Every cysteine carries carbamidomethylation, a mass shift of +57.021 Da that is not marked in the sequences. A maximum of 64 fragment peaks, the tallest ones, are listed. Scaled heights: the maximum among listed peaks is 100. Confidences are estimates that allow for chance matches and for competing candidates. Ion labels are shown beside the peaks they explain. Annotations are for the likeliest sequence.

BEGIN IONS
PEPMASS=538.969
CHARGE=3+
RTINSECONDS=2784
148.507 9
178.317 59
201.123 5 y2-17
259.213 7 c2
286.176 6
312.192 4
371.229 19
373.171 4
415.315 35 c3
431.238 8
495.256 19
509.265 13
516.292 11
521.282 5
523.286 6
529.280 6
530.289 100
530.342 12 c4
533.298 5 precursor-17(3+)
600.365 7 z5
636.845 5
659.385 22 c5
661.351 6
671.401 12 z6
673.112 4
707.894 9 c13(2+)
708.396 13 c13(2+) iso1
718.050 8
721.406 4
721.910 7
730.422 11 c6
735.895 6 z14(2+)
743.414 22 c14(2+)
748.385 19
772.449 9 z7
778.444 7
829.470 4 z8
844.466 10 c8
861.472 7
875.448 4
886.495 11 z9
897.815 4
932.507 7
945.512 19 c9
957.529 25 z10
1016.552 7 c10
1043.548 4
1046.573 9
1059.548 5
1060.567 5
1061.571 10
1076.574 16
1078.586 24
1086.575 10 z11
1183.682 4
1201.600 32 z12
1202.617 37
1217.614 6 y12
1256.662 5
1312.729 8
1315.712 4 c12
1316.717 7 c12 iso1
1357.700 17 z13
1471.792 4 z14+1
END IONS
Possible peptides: {"KLRDEAGGTAWLVAK": "99%"}
PTMs: none; Matched intensity: 41%; Bond coverage: 13 of 14; Measured neutral mass: 1613.885 Da; Stretches of unproven order: W11-L12

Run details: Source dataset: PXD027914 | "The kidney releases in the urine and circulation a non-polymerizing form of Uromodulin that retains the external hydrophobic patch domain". Conditions of this sample: organism: Homo sapiens; method: Orbitrap Fusion Lumos, trypsin digest, EThcD. Digested with trypsin. Fragmentation type: EThcD.